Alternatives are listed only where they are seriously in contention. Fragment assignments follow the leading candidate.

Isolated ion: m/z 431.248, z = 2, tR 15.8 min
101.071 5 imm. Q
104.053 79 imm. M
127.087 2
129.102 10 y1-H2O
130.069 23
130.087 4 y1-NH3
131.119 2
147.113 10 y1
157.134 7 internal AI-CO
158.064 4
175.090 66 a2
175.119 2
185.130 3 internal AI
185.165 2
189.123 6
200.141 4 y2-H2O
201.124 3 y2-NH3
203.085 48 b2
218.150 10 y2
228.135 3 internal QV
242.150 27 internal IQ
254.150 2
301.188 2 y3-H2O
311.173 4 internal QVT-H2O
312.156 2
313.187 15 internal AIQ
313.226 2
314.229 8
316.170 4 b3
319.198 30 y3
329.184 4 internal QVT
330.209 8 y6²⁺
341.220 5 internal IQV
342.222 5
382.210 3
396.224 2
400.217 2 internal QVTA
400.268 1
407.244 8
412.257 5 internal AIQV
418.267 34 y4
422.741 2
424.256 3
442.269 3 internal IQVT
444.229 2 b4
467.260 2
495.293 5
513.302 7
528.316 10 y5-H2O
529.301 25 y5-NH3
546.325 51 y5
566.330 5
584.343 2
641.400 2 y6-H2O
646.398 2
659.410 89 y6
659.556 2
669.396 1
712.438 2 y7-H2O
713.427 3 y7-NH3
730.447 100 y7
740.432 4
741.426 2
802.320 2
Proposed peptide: MAIQVTAK
Confidence: high, 99%
Chemical formula: C37H68N10O11S | Specificity: one end was not made by the enzyme | Stretches of unproven order: none

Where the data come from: The study's record names Nitratidesulfovibrio vulgaris str. Hildenborough and Methanococcus maripaludis S2. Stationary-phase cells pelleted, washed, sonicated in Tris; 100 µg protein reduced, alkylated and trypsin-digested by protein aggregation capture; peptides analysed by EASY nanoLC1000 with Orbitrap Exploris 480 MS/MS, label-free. Sample conditions: treatment: monoculture; material: whole cells; medium: CCMA medium, anaerobic, 37 °C; time: stationary phase. For digestion, trypsin was used. Instrument: Orbitrap Exploris 480, HCD.